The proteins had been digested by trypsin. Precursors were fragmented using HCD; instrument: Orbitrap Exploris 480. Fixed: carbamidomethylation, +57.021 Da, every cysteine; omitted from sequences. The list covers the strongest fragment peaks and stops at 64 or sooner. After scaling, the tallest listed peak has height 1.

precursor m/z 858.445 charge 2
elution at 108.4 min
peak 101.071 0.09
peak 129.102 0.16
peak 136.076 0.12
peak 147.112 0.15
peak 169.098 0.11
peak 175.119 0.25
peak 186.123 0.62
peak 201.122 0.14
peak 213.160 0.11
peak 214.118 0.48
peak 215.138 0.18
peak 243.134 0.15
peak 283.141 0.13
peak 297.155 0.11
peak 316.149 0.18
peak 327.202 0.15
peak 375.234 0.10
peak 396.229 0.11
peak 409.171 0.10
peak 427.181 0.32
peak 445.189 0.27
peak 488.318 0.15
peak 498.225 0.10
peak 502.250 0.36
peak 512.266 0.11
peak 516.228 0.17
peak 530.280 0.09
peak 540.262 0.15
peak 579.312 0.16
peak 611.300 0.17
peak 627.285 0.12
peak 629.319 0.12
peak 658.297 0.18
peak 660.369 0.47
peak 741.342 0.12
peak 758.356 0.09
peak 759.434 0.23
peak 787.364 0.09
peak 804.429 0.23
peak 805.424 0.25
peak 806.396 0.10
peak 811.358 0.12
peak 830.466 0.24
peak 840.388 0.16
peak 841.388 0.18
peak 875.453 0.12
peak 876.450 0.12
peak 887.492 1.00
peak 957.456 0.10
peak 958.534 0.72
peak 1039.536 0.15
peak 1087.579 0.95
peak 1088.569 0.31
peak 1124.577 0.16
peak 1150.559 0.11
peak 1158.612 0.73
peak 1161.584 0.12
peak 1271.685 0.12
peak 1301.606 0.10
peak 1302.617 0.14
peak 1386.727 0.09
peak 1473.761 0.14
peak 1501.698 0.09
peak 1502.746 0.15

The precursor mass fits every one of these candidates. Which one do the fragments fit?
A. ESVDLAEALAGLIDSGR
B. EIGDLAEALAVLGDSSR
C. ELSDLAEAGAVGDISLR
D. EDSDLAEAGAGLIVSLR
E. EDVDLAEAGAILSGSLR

C, ELSDLAEAGAVGDISLR.

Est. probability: 0.99
Peak labels:
175.119 y1
201.122 internal LS
215.138 a2
243.134 b2
316.149 internal LSD
375.234 y3
427.181 b4-18
445.189 b4
488.318 y4
540.262 b5-18
611.300 b6-18
629.319 b6
660.369 y6
758.356 b7
759.434 y7
830.466 y8
887.492 y9
957.456 b10
958.534 y10
1087.579 y11
1158.612 y12
1271.685 y13
1386.727 y14
1473.761 y15